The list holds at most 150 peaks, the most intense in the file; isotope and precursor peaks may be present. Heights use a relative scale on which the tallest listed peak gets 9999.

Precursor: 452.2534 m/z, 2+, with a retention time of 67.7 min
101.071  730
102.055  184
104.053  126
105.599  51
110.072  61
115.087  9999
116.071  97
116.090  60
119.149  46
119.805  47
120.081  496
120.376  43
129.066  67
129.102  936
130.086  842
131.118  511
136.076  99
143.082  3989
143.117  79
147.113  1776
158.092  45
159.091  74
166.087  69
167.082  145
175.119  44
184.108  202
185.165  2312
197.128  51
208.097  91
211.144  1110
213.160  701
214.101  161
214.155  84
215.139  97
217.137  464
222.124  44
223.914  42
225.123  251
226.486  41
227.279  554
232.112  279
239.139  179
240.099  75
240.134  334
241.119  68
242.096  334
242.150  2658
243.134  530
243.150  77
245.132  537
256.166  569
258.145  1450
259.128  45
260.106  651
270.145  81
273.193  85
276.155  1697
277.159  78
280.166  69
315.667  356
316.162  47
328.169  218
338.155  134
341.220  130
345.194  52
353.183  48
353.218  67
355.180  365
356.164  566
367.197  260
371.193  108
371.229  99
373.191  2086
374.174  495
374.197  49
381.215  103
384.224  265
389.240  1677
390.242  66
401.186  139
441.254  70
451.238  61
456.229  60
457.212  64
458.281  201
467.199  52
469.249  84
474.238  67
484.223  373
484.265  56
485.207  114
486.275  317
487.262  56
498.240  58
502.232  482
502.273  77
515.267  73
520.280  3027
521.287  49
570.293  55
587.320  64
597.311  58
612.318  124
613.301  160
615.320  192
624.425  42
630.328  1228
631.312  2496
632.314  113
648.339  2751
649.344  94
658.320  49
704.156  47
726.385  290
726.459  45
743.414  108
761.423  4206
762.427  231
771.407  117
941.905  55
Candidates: {"[Carbamyl]-VLQMLEK": "favoured"}
Peak identities: [(101.071, "Imm-Q"), (102.055, "Imm-E"), (104.053, "Imm-M"), (115.087, "a1"), (116.090, "a1+i"), (129.102, "y1-18"), (130.086, "y1-17"), (143.082, "b1"), (147.113, "y1"), (214.155, "internal LQ-28"), (215.139, "internal LE-28"), (217.137, "internal ML-28"), (225.123, "internal LE-18"), (232.112, "internal QM-28"), (242.150, "internal LQ"), (243.134, "internal LE"), (245.132, "internal ML"), (256.166, "b2"), (258.145, "y2-18"), (259.128, "y2-17"), (260.106, "internal QM"), (276.155, "y2"), (277.159, "y2+i"), (315.667, "y5-18(2+)"), (316.162, "y5-17(2+)"), (356.164, "internal MLE-18"), (367.197, "b3-17"), (371.229, "y3-18"), (373.191, "internal LQM"), (374.174, "internal MLE"), (374.197, "internal LQM+i"), (381.215, "y6(2+)"), (384.224, "b3"), (389.240, "y3"), (390.242, "y3+i"), (486.275, "internal LQML"), (498.240, "b4-17"), (502.232, "internal QMLE"), (502.273, "y4-18"), (515.267, "b4"), (520.280, "y4"), (521.287, "y4+i"), (630.328, "y5-18"), (631.312, "y5-17"), (632.314, "y5-17+i"), (648.339, "y5"), (649.344, "y5+i"), (743.414, "y6-18"), (761.423, "y6"), (762.427, "y6+i")]

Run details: Proteolysis was carried out with trypsin. How were the ions fragmented? By HCD.